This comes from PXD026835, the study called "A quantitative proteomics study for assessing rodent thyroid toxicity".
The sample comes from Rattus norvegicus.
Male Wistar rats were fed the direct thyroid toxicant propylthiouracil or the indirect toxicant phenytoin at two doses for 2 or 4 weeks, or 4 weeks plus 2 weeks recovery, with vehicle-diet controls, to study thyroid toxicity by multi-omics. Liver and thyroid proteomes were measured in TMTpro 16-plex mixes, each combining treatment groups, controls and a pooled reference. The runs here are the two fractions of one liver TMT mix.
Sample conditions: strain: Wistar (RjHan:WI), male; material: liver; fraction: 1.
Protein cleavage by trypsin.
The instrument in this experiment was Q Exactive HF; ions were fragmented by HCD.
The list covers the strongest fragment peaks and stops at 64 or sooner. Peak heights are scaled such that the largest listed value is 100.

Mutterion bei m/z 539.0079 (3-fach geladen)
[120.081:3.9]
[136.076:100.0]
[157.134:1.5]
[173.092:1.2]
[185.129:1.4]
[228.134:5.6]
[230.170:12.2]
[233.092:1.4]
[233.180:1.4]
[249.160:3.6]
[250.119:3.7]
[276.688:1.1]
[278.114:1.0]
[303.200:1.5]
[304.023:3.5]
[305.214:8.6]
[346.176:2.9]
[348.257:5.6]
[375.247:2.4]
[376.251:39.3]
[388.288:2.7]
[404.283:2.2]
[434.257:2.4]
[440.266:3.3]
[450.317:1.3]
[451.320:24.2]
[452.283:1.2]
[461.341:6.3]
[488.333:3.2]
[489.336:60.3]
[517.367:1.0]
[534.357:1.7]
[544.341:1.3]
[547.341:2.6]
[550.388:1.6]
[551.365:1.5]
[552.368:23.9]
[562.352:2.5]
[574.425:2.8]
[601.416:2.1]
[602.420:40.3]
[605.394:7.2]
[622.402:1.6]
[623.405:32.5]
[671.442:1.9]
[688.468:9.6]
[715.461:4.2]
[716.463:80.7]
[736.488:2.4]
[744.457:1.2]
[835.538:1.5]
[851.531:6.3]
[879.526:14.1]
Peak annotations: y1 at 451.320 | y2 at 552.368 | y2²⁺ at 276.688 | y3 at 623.405 | y4 at 736.488 | b1 at 376.251 | b2 at 489.336 | b3 at 602.420 | b4 at 716.463 | b5 at 879.526 | y2-H2O at 534.357 | y3-H2O at 605.394 | y3-H2O²⁺ at 303.200 | a1 at 348.257 | a2 at 461.341 | a3 at 574.425 | a4 at 688.468 | a5 at 851.531 | int(IA-CO) at 157.134 | int(AT) at 173.092 | int(IA) at 185.129 | int(LN) at 228.134 | int(NY-CO) at 250.119 | int(NY) at 278.114 | immonium Y at 136.076 | tag ion at 305.214
Call: [TMTpro]-AILNYIATK[TMTpro]
Conf.: 99%
Modified residues: a TMTpro tag on the N-terminus and a TMTpro tag on K9
Calculated monoisotopic mass: 1614.0002 Da
Error: +1.0 ppm
Cleavages seen: 8 of 8
Residues the ladder does not order: none